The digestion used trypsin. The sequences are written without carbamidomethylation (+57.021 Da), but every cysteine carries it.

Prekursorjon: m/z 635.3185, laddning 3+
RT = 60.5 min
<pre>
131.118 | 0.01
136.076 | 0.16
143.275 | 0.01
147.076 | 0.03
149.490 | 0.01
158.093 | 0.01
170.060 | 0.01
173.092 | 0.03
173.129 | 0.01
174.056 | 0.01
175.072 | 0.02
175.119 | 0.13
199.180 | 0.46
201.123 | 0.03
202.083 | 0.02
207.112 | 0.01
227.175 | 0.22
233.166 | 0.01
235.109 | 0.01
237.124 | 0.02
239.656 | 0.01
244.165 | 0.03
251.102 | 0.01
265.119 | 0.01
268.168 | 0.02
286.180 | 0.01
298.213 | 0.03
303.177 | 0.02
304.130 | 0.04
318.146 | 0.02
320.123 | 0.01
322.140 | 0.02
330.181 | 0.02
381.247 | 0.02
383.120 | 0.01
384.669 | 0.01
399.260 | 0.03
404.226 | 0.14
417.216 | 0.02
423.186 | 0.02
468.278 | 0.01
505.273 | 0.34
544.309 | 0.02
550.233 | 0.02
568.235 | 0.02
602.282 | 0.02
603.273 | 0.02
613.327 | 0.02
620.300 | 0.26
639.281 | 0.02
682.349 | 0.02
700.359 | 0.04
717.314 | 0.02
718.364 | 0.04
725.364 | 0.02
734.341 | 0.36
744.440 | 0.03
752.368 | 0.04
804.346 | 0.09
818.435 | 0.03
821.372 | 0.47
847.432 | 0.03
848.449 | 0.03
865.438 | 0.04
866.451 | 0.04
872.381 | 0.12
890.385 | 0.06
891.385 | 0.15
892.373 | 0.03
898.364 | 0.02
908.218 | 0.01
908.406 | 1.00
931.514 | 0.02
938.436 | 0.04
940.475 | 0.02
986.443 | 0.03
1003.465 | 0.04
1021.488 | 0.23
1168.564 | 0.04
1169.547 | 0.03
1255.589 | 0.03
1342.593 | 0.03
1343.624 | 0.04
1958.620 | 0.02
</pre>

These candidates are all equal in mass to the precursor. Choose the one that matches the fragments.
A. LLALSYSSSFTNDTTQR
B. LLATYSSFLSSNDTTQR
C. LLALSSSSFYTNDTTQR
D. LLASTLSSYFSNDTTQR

Answer B: LLATYSSFLSSNDTTQR. b and y ions matched to peaks: 8 for A, 14 for B, 8 for C and 9 for D.

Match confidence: 99%
Labelled peaks: immonium Y at 136.076, int SS-CO at 147.076, y1-NH3 at 158.093, int AT at 173.092, int LS-CO at 173.129, int SS at 175.072, y1 at 175.119, a2 at 199.180, int LS at 201.123, int SN at 202.083, int SF-CO at 207.112, b2 at 227.175, int SF at 235.109, int TY-CO at 237.124, int YS at 251.102, int TY at 265.119, b3 at 298.213, y2 at 303.177, int SSF-H2O at 304.130, int SSF at 322.140, b4-H2O at 381.247, b4 at 399.260, y3 at 404.226, int ATYS at 423.186, y4 at 505.273, b5-H2O at 544.309, y5-H2O at 602.282, y5-NH3 at 603.273, y5 at 620.300, y6-NH3 at 717.314, y6 at 734.341, y7-NH3 at 804.346, y7 at 821.372, b8-H2O at 865.438, y8-NH3 at 891.385, y8 at 908.406, y9 at 1021.488, y10 at 1168.564, y11 at 1255.589